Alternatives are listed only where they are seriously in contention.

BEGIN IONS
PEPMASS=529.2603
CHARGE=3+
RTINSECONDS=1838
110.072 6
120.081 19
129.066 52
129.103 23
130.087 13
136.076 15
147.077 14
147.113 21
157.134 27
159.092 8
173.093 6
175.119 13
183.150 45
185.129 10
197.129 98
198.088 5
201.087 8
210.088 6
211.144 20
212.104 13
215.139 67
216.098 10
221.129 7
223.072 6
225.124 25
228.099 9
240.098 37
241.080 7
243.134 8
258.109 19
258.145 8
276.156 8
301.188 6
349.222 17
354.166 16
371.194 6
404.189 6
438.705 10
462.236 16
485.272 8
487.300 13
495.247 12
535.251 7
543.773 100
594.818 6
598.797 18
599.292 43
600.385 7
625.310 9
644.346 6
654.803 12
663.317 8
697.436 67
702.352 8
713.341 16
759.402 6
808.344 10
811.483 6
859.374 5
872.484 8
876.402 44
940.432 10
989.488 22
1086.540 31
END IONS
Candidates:
* EIEQPLYNHWEK, 99%
PTMs: none | Chemical formula: C73H104N18O22 | Monoisotopic mass: 1584.7573 Da | Error: +1.1 ppm | Intensity explained: 57% | Cleavages seen: 9 of 11 | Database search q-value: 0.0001 | Protein match: Valine--tRNA ligase (valS, Q7MZ25) | Species: Photorhabdus laumondii | Precursor neutral mass: 1584.759 Da | Residues the ladder does not order: E1-I2, E3-Q4
Peak annotations:
110.072: imm(H)
129.103: y_1-H2O
130.087: y_1-NH3
136.076: imm(Y)
147.113: y_1
159.092: imm(W)
183.150: internal-PL-CO
211.144: internal-PL
215.139: a_2
225.124: b_2-H2O
240.098: internal-EQ-H2O
243.134: b_2
258.109: internal-EQ
258.145: y_2-H2O
276.156: y_2
354.166: b_3-H2O
371.194: internal-IEQ
438.705: y_6^2
462.236: y_3
495.247: y_7^2
543.773: y_8^2
598.797: y_9-H2O^2
599.292: y_4
625.310: internal-PLYNH
663.317: y_10-H2O^2
713.341: y_5
859.374: y_6-NH3
876.402: y_6
989.488: y_7
1086.540: y_8

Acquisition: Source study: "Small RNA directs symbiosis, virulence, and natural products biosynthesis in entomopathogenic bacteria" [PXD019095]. organism=Photorhabdus laumondii. The enzyme used for digestion was trypsin. Which instrument? Q Exactive.